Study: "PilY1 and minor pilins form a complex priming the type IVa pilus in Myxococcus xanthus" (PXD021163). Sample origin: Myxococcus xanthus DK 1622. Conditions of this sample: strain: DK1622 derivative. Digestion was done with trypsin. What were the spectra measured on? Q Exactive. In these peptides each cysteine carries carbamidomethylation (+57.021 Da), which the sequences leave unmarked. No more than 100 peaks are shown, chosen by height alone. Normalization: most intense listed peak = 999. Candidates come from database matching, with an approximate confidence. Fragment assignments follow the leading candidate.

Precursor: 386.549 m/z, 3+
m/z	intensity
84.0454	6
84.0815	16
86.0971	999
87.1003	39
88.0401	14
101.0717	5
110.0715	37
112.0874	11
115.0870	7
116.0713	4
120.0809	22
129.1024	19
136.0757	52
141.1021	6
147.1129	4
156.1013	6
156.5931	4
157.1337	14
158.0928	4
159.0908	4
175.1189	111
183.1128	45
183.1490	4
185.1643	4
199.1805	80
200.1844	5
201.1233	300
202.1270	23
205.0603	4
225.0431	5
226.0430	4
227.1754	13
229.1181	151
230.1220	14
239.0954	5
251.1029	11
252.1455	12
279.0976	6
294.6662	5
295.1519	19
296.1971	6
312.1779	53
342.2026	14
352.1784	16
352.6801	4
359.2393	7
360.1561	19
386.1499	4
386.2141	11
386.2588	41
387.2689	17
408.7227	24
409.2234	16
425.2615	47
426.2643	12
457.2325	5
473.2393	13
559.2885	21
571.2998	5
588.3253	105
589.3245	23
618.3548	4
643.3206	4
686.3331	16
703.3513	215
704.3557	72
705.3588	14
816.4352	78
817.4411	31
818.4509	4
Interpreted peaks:
86.10  imm(L/I)
87.10  imm(L/I) iso1
88.04  imm(D)
110.07  imm(H)
112.09  imm(R-NH3)
136.08  imm(Y)
156.59  y2(2+)
158.09  y1-NH3
175.12  y1
199.18  internal LI-CO
200.18  internal LI-CO iso1
201.12  a2
202.13  a2 iso1
227.18  internal LI
229.12  b2
230.12  b2 iso1
251.10  internal DY-CO
279.10  internal DY
294.67  y4(2+)
295.15  y2-NH3
312.18  y2
342.20  b3
352.18  y5(2+)
352.68  y5(2+) iso1
408.72  y6(2+)
409.22  y6(2+) iso1
425.26  y3
426.26  y3 iso1
457.23  internal DLID
571.30  y4-NH3
588.33  y4
589.32  y4 iso1
703.35  y5
704.36  y5 iso1
705.36  y5 iso2
816.44  y6
817.44  y6 iso1
818.45  y6 iso2
Best match: IDLIDYLHR
Estimated probability: 99%
Modifications: none
Share of listed intensity explained: 88%
Bond coverage: 7 of 8
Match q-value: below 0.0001
Measured neutral mass: 1156.625 Da
Order not fixed by the main ion series: I1-D2